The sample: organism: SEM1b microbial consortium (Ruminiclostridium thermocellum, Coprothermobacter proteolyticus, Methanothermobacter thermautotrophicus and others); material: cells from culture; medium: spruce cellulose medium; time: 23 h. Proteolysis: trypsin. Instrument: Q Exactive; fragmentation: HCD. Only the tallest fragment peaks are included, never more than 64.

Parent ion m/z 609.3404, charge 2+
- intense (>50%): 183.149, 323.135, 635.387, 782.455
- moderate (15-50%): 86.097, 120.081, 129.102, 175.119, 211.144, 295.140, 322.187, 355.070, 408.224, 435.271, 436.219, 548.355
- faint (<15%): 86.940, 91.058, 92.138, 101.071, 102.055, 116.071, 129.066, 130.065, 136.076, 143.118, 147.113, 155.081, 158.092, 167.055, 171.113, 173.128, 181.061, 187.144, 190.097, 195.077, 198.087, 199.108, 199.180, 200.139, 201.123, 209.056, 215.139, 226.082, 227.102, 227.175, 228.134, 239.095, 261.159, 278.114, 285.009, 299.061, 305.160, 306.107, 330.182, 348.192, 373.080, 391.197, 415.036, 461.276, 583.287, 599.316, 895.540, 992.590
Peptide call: (pyro)-QNPIFSLIFR - 99%
Precursor error: +4.8 ppm
Bonds covered: 8 of 9
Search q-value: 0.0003
Measured neutral mass: 1216.666 Da
Residues the ladder does not order: Q1-N2
Labelled peaks:
- 782.455: y6
- 183.149: int PI-CO
- 635.387: y5
- 323.135: b3
- 86.097: L/I immonium
- 408.224: a4
- 175.119: y1
- 436.219: b4
- 120.081: F immonium
- 322.187: y2
- 295.140: a3
- 211.144: int PI
- 435.271: y3
- 548.355: y4
- 305.160: y2-NH3
- 895.540: y7
- 209.056: b2-NH3
- 199.180: int LI-CO
- 201.123: int SL
- 226.082: b2
- 992.590: y8
- 227.175: int LI
- 330.182: int IFS-H2O
- 158.092: y1-NH3
- 173.128: int SL-CO
- 261.159: int IF
- 306.107: b3-NH3
- 101.071: Q immonium
- 198.087: a2
- 348.192: int IFS
- 583.287: b5
- 461.276: int IFSL